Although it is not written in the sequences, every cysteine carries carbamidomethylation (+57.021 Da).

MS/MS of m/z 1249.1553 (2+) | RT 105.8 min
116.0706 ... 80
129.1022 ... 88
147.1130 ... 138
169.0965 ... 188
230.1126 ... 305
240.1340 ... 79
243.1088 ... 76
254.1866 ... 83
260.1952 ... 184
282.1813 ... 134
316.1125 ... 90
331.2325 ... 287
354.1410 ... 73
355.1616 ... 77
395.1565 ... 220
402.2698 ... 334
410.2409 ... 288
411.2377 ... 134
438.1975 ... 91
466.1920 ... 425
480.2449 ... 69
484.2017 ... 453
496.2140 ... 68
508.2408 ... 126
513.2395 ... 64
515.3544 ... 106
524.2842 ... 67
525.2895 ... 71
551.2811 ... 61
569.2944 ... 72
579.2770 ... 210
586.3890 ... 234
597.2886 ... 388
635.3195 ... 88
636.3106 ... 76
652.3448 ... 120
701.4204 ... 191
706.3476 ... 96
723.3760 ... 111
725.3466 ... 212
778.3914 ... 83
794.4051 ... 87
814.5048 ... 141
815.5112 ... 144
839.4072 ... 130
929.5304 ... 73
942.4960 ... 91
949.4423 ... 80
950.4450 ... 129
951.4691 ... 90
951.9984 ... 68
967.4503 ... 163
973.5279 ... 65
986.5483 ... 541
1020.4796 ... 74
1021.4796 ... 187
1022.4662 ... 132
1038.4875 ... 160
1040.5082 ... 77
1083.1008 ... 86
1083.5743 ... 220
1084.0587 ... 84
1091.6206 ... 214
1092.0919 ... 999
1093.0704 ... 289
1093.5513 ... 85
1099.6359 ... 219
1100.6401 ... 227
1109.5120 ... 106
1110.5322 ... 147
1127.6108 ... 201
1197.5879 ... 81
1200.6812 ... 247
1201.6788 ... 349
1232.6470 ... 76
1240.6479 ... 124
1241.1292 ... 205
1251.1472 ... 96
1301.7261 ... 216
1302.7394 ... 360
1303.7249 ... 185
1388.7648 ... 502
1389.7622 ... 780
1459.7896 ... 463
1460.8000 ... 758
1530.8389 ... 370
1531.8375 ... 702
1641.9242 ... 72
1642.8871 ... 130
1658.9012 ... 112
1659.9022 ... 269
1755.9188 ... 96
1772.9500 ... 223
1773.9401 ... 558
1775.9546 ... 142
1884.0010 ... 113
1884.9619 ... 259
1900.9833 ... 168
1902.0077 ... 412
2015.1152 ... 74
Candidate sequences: {"EDAPAIQNQAASTTLGDIDALAALK": "90%"}
Chemical formula: C106H177N29O40 | Backbone bonds with an ion: 21 of 24 | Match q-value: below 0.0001
What each peak is: 129.1022 y(1)-H2O, 147.1130 y(1), 230.1126 int(AAS), 240.1340 int(APA), 260.1952 y(2), 282.1813 int(PAI), 316.1125 b(3), 331.2325 y(3), 355.1616 int(DAPA), 395.1565 b(4)-H2O, 402.2698 y(4), 410.2409 int(PAIQ), 466.1920 b(5)-H2O, 484.2017 b(5), 515.3544 y(5), 524.2842 int(PAIQN), 569.2944 a(6), 579.2770 b(6)-H2O, 586.3890 y(6), 597.2886 b(6), 652.3448 int(PAIQNQ), 701.4204 y(7), 725.3466 b(7), 814.5048 y(8), 815.5112 y(8) 13C, 929.5304 y(9), 942.4960 y(19)-NH3++, 949.4423 b(9)-H2O, 967.4503 b(9), 986.5483 y(10), 1020.4796 b(10)-H2O, 1038.4875 b(10), 1099.6359 y(11), 1100.6401 y(11) 13C, 1109.5120 b(11), 1200.6812 y(12), 1201.6788 y(12) 13C, 1240.6479 precursor-NH3++, 1301.7261 y(13), 1388.7648 y(14), 1389.7622 y(14) 13C, 1459.7896 y(15), 1460.8000 y(15) 13C, 1530.8389 y(16), 1658.9012 y(17), 1755.9188 y(18)-NH3, 1772.9500 y(18), 1884.0010 y(19)-NH3, 1900.9833 y(19)

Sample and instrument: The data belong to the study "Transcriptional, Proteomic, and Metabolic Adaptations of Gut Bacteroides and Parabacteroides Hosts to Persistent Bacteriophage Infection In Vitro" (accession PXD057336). The proteins underwent trypsin digestion. MS instrument: Orbitrap Exploris 480 | fragmentation: HCD.